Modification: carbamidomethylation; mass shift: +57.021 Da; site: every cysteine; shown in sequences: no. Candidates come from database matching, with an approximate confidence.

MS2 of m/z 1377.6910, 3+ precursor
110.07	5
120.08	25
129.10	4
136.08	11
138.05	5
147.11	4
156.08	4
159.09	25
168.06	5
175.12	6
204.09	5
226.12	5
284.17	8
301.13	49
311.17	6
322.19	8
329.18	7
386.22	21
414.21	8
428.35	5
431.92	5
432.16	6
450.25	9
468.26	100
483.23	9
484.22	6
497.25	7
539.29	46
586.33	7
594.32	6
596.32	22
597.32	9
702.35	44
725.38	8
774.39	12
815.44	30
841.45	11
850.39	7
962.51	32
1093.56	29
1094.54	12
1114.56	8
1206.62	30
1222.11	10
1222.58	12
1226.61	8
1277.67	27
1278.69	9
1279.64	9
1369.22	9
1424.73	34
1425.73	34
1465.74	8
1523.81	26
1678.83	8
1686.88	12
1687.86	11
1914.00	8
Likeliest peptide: WGGVTVQVNSAFFTGIYGM(ox)WNLYVFALMFLYAPSHK, good
Formula: C200H280N44O48S2
Error: +6.0 ppm
Share of listed intensity explained: 70%
Bond coverage: 15 of 35
Protein: Protein wntless homolog (WLS, Q5T9L3)
Taxon: Homo sapiens
Stretches of unproven order: W1-G3, V4-W20, N21-L22, P33-S34
Fragment annotation:
  110.07 Imm-H
  120.08 Imm-F
  129.10 y1-H2O
  136.08 Imm-Y
  147.11 y1
  159.09 Imm-W
  226.12 y4-NH3 2+
  284.17 y2
  301.13 b3
  311.17 int(TVQ-H2O)
  329.18 int(TVQ)
  414.21 int(WNL)
  450.25 y4-H2O
  468.26 y4
  483.23 b5-H2O
  539.29 y5
  702.35 y6
  815.44 y7
  962.51 y8
  1093.56 y9
  1206.62 y10
  1277.67 y11
  1424.73 y12
  1425.73 y12 iso1
  1523.81 y13
  1686.88 y14
  1914.00 y16

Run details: Sample from Homo sapiens. Digestion: trypsin. Spectra were acquired by HCD fragmentation.